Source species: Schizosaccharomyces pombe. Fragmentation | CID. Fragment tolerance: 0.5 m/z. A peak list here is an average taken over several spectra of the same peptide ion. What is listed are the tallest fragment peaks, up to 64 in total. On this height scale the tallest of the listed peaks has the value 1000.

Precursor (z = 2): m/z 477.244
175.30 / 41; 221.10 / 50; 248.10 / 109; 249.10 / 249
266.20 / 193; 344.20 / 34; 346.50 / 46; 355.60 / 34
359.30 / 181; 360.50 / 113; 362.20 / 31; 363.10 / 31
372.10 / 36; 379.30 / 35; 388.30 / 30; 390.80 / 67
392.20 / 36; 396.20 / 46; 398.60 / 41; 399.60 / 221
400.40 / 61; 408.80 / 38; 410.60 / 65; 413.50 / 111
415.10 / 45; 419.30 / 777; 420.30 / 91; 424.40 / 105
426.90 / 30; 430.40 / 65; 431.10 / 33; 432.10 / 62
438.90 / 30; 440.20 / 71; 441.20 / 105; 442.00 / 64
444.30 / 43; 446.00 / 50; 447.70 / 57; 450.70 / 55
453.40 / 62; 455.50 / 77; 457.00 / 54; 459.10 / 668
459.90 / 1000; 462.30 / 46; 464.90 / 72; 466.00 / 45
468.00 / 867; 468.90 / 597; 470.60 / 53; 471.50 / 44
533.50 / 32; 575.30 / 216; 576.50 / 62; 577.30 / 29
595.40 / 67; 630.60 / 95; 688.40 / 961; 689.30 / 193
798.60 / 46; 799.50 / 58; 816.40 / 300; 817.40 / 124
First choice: HQLSESPR - very strong, 99%
Chemical formula: C39H64N14O14
Calculated monoisotopic mass: 952.4726 Da
Share of listed intensity explained: 39%
Cleavages seen: 5 of 7
Protein's organism: Schizosaccharomyces pombe
Labelled peaks:
175.30 / 41 = y1; 221.10 / 50 = n/a; 248.10 / 109 = b2-H2O; 249.10 / 249 = b2-NH3
266.20 / 193 = b2; 344.20 / 34 = n/a; 346.50 / 46 = n/a; 355.60 / 34 = n/a
359.30 / 181 = y3; 360.50 / 113 = n/a; 362.20 / 31 = b3-NH3; 363.10 / 31 = n/a
372.10 / 36 = n/a; 379.30 / 35 = b3; 388.30 / 30 = n/a; 390.80 / 67 = n/a
392.20 / 36 = n/a; 396.20 / 46 = n/a; 398.60 / 41 = n/a; 399.60 / 221 = n/a
400.40 / 61 = n/a; 408.80 / 38 = n/a; 410.60 / 65 = n/a; 413.50 / 111 = n/a
415.10 / 45 = n/a; 419.30 / 777 = n/a; 420.30 / 91 = n/a; 424.40 / 105 = n/a
426.90 / 30 = n/a; 430.40 / 65 = n/a; 431.10 / 33 = n/a; 432.10 / 62 = n/a
438.90 / 30 = n/a; 440.20 / 71 = n/a; 441.20 / 105 = n/a; 442.00 / 64 = n/a
444.30 / 43 = n/a; 446.00 / 50 = n/a; 447.70 / 57 = n/a; 450.70 / 55 = n/a
453.40 / 62 = n/a; 455.50 / 77 = n/a; 457.00 / 54 = n/a; 459.10 / 668 = n/a
459.90 / 1000 = n/a; 462.30 / 46 = n/a; 464.90 / 72 = n/a; 466.00 / 45 = n/a
468.00 / 867 = prec-H2O++; 468.90 / 597 = n/a; 470.60 / 53 = n/a; 471.50 / 44 = n/a
533.50 / 32 = n/a; 575.30 / 216 = y5; 576.50 / 62 = n/a; 577.30 / 29 = n/a
595.40 / 67 = b5; 630.60 / 95 = n/a; 688.40 / 961 = y6; 689.30 / 193 = y6 M+1
798.60 / 46 = n/a; 799.50 / 58 = y7-NH3; 816.40 / 300 = y7; 817.40 / 124 = y7 M+1